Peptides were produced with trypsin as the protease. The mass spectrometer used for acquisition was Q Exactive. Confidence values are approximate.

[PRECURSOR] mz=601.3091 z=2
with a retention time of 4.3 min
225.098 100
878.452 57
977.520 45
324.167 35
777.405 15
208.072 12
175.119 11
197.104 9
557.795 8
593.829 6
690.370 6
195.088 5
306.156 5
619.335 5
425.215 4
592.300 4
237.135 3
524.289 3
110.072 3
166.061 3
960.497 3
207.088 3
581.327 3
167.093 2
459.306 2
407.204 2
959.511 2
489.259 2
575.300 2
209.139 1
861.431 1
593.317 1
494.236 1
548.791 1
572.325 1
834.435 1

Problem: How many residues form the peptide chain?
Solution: Peptide length = 11 residues.

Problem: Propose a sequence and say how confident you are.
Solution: SHVTSAC[Carbamidomethyl]GVKR
Posterior probability: 99%
Alternative assignments: none in contention

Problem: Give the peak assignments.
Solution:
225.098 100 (b(2))
878.452 57 (y(8))
977.520 45 (y(9))
324.167 35 (b(3))
777.405 15 (y(7))
208.072 12 (unknown)
175.119 11 (y(1))
197.104 9 (a(2))
557.795 8 (y(10)(2+))
593.829 6 (unknown)
690.370 6 (y(6))
195.088 5 (unknown)
306.156 5 (b(3)-18)
619.335 5 (y(5))
425.215 4 (b(4))
592.300 4 (p-18(2+))
237.135 3 (int HV)
524.289 3 (unknown)
110.072 3 (imm(H))
166.061 3 (unknown)
960.497 3 (y(9)-17)
207.088 3 (b(2)-18)
581.327 3 (unknown)
167.093 2 (unknown)
459.306 2 (y(4))
407.204 2 (b(4)-18)
959.511 2 (y(9)-18)
489.259 2 (y(9)(2+))
575.300 2 (unknown)
209.139 1 (int HV-28)
861.431 1 (y(8)-17)
593.317 1 (unknown)
494.236 1 (b(5)-18)
548.791 1 (y(10)-18(2+))
572.325 1 (unknown)
834.435 1 (unknown)